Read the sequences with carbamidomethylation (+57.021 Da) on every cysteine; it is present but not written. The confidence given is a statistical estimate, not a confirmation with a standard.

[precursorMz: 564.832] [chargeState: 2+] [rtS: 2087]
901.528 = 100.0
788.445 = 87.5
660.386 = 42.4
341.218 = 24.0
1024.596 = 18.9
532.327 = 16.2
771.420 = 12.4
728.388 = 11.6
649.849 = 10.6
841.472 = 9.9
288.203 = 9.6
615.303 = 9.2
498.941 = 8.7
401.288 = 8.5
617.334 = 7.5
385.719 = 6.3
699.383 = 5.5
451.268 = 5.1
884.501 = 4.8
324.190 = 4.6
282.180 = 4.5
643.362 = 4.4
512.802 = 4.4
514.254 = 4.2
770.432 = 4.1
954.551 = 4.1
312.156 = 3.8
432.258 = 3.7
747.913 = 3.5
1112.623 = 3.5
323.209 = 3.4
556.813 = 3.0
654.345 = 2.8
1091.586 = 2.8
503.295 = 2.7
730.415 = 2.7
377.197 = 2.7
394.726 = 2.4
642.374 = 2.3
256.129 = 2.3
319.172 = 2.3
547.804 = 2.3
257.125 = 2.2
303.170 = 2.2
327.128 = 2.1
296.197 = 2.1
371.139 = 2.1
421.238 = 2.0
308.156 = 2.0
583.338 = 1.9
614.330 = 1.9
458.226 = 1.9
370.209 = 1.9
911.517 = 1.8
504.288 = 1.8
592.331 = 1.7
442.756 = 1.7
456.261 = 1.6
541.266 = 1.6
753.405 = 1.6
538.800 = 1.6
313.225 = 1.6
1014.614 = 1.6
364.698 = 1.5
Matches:
- NLLQQMLLR: 99%
Mods: none; Elemental formula: C49H89N15O13S; Bond coverage: 8 of 8; Neutral mass: 1127.649 Da; Cleavage: one end was not made by the enzyme
Explained peaks:
  288.203 y(2)
  401.288 y(3)
  532.327 y(4)
  660.386 y(5)
  788.445 y(6)
  394.726 y(6)++
  901.528 y(7)
  451.268 y(7)++
  1014.614 y(8)
  341.218 b(3)
  954.551 b(8)
  643.362 y(5)-NH3
  771.420 y(6)-NH3
  884.501 y(7)-NH3
  442.756 y(7)-NH3++
  323.209 b(3)-H2O
  324.190 b(3)-NH3
  313.225 a(3)
  257.125 int. QQ
  370.209 int. LQQ

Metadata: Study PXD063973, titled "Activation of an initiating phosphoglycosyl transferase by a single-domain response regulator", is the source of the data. In terms of species, the sample is from Myxococcus xanthus DK 1622. Sample details: strain: DK1622 background; material: cells. The peptides come from proteins digested with trypsin. Instrument: Orbitrap Exploris 480 (fragmentation by HCD).